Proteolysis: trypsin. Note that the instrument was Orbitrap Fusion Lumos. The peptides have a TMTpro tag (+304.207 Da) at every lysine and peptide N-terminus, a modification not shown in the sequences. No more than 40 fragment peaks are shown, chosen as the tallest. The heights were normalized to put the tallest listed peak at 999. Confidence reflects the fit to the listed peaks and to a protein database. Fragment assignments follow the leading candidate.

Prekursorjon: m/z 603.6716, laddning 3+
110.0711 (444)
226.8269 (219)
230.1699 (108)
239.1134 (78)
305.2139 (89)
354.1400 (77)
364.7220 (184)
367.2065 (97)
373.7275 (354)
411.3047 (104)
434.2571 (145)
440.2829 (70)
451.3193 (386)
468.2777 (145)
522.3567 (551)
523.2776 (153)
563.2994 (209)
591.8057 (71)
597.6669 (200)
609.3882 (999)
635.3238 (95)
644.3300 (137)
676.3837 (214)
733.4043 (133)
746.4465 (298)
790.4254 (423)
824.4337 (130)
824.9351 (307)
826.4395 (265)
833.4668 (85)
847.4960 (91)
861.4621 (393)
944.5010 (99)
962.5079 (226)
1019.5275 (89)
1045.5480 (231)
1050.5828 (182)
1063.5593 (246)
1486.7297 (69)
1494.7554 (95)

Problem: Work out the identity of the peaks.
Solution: immonium H (110.0711), int TH (239.1134), cleaved tag (305.2139), y4-H2O++ (364.7220), y4++ (373.7275), b1 (434.2571), y1 (451.3193), y2 (522.3567), b2 (563.2994), b9-H2O++ (591.8057), parent-H2O+++ (597.6669), y3 (609.3882), b10-H2O++ (635.3238), b10++ (644.3300), b3 (676.3837), b4 (733.4043), y4 (746.4465), b5 (790.4254), a6 (833.4668), y5 (847.4960), b6 (861.4621), b7-H2O (944.5010), b7 (962.5079), b8-H2O (1045.5480), b8 (1063.5593)

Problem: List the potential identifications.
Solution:
* EELGGATTHSAK (near certain)

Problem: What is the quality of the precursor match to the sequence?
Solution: That is an error of +0.2 ppm, since the calculated m/z is 603.6715.

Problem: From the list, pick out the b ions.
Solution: b1, b2, b3, b4, b5, b6, b7, b8 and b10.

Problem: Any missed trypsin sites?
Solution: Count: 0.